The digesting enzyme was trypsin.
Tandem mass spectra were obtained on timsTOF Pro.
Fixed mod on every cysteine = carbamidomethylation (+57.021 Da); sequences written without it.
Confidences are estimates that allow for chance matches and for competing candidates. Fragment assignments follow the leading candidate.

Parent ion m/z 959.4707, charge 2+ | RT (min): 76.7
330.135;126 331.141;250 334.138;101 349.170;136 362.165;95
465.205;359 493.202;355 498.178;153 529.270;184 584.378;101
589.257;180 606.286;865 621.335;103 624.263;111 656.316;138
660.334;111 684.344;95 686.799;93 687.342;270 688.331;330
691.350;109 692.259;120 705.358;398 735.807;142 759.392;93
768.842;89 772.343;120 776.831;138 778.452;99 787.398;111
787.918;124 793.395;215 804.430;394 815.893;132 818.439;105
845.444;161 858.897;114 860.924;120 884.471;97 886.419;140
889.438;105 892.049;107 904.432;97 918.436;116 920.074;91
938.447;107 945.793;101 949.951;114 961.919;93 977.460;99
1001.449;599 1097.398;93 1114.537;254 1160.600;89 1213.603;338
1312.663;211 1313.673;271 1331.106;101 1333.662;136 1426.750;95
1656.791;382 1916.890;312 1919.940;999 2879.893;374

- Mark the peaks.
  y4 at 529.270, y7 +EDL at 886.419, y8 +D at 1001.449, y9 +L at 1114.537, y10 +V at 1213.603, y11 +V at 1312.663, b3 +SQN at 330.135, b4 +Y at 493.202, b5 +I at 606.286, b6 +V at 705.358, b7 +V at 804.430, b5-NH3 at 589.257, b6-H2O at 687.342, b6-NH3 at 688.331, b7-NH3 at 787.398, a4 at 465.205, y11 isotope at 1313.673

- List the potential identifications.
  SQNYIVVLDEDLEQPR (strong)

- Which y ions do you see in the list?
  y4, y7, y8, y9, y10 and y11.

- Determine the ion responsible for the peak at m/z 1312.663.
  m/z 1312.663 is assigned as y11, that is, the last 11 residues (VVLDEDLEQPR), charge 1+.